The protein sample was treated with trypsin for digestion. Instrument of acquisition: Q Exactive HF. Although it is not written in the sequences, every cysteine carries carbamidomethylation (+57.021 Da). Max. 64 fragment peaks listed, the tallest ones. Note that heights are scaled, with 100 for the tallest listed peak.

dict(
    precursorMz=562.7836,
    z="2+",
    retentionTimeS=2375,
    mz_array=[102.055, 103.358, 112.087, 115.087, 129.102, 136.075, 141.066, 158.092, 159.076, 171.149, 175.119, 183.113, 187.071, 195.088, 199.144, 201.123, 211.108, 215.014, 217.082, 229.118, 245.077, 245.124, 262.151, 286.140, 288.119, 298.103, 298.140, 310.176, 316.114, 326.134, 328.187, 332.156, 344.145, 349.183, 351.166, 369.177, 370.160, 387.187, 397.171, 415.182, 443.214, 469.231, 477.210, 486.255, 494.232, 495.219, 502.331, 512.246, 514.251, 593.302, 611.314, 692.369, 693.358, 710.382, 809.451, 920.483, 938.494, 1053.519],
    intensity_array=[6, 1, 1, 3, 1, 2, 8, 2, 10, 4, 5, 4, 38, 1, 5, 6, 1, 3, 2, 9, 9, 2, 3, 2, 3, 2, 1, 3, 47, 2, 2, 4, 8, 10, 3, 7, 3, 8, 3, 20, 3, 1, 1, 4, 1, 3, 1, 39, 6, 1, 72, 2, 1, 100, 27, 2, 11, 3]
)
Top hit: ADEVVVYSSR
Confidence: high
Alternative assignments: n/a
PTMs: none | Molecular formula: C48H77N13O18 | Monoisotopic mass: 1123.5510 Da | Mass error: +1.5 ppm | Matched intensity: 92% | Cleavages seen: 9 of 9 | Observed mass: 1123.553 Da | Termini: one end was not made by the enzyme | Stretches of unproven order: none
Fragment matches: 710.382 [y6]; 611.314 [y5]; 316.114 [b3]; 512.246 [y4]; 187.071 [b2]; 809.451 [y7]; 415.182 [b4]; 938.494 [y8]; 159.076 [a2]; 349.183 [y3]; 245.077 [int. DE]; 229.118 [int. EV]; 387.187 [a4]; 344.145 [int. DEV]; 514.251 [b5]; 201.123 [int. EV-CO]; 102.055 [E immonium]; 175.119 [y1]; 199.144 [int. VV]; 332.156 [y3-NH3]; 486.255 [a5]; 171.149 [int. VV-CO]; 288.119 [a3]; 262.151 [y2]; 495.219 [y4-NH3]; 397.171 [b4-H2O]; 310.176 [int. EVV-H2O]; 1053.519 [y9]; 443.214 [int. DEVV]; 298.103 [b3-H2O]; 158.092 [y1-NH3]; 245.124 [y2-NH3]; 328.187 [int. EVV]; 217.082 [int. DE-CO]; 326.134 [int. DEV-H2O]; 692.369 [y6-H2O]; 920.483 [y8-H2O]; 136.075 [Y immonium]; 693.358 [y6-NH3]; 112.087 [R-NH3 immonium]; 494.232 [y4-H2O]; 593.302 [y5-H2O]; 211.108 [int. EV-H2O]